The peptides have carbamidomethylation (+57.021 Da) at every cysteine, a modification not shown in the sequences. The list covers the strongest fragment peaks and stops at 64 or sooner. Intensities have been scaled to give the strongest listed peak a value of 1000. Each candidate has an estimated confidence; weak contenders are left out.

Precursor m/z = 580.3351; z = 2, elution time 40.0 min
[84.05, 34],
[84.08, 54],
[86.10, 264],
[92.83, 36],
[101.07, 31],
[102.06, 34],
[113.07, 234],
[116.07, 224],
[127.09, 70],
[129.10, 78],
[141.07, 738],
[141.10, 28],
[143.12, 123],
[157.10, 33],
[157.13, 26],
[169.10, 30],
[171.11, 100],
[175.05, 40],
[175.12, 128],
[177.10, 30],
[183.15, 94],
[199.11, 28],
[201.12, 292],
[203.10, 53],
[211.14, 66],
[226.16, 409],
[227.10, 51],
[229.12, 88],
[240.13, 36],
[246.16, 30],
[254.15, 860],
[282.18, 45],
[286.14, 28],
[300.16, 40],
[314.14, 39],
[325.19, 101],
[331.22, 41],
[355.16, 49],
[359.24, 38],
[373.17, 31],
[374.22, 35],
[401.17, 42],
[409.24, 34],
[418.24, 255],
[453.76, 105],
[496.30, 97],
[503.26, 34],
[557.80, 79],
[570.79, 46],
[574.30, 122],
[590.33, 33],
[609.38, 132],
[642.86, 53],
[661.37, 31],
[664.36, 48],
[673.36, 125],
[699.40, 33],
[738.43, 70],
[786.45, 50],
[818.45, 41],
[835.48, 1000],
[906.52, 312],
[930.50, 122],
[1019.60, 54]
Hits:
#1 (carb)-PIAPEIHLAR, probability 0.85
#2 anything else, probability 0.15
Calculated monoisotopic mass: 1158.6509 Da; Precursor mass error: +4.1 ppm; Intensity explained: 68%; Bond coverage: 9 of 9; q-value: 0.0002; From protein: 6-phosphogluconolactonase (pgl, A0A0S4KRE6); Location: 2-11; Organism: Candidatus Nitrospira; Order taken from the database: none
Peak labels: 84.05 -> imm E-H2O | 86.10 -> imm L/I | 102.06 -> imm E | 113.07 -> a1 | 141.07 -> b1 | 141.10 -> int(AP-CO) | 169.10 -> int(AP) | 175.12 -> y1 | 199.11 -> int(PE-CO) | 226.16 -> a2 | 227.10 -> int(PE) | 246.16 -> y2 | 254.15 -> b2 | 282.18 -> int(IAP) | 325.19 -> b3 | 359.24 -> y3 | 409.24 -> y7-H2O²⁺ | 418.24 -> y7²⁺ | 453.76 -> y8²⁺ | 496.30 -> y4 | 590.33 -> int(PEIHL) | 609.38 -> y5 | 661.37 -> int(PEIHLA) | 738.43 -> y6 | 818.45 -> y7-NH3 | 835.48 -> y7 | 906.52 -> y8 | 1019.60 -> y9

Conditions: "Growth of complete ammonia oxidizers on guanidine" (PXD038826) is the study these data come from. The sample derives from Candidatus Nitrospira inopinata. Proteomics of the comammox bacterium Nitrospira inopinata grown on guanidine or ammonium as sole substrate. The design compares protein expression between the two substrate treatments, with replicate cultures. The proteins had been digested by trypsin. Instrument: Q Exactive HF (fragmentation by HCD).